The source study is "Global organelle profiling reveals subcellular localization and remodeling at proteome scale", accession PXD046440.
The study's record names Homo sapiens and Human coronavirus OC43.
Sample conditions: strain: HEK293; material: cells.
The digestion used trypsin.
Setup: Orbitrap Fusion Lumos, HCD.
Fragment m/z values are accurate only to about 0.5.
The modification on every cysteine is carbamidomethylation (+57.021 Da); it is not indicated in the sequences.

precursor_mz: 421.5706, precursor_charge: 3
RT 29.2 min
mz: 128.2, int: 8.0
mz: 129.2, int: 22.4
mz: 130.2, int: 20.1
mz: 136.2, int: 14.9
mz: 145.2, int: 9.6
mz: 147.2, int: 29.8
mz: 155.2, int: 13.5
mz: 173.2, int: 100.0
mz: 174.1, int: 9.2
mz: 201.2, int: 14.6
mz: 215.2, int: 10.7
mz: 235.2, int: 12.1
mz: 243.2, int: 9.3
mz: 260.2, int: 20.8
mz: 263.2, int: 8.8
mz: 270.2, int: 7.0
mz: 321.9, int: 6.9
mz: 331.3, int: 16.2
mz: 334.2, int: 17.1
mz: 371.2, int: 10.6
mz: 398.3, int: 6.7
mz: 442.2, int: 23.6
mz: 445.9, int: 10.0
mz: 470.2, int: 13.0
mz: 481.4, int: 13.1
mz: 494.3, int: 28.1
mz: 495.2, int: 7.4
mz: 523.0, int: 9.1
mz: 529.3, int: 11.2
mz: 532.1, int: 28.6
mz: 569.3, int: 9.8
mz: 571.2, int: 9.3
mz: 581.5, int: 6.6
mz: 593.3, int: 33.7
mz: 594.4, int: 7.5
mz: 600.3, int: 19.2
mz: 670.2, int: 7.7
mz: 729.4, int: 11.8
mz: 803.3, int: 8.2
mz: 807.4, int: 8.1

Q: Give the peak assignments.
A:
147.2  y1 +K
260.2  y2 +I
529.3  y5 +VGI
263.2  y7³⁺ +KE
532.1  y9²⁺ +FE
201.2  b2 +EA
445.9  b8²⁺
129.2  y1-H2O
243.2  y2-NH3
523.0  y9-H2O²⁺
173.2  a2

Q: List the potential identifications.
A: EAFEKEVGIIK
Estimated confidence: highly likely
Also possible: n/a

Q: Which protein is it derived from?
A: Uveal autoantigen with coiled-coil domains and ankyrin repeats (UACA, Q9BZF9, Homo sapiens), residues 1174 to 1184.

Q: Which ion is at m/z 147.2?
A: m/z 147.2 is due to y1, that is, the last residue (K), charge 1+.

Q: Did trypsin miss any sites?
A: The peptide has 1, after K5.

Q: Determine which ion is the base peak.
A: The signal at m/z 173.2 is annotated a2: the first 2 residues (EA), charge 1+, minus CO.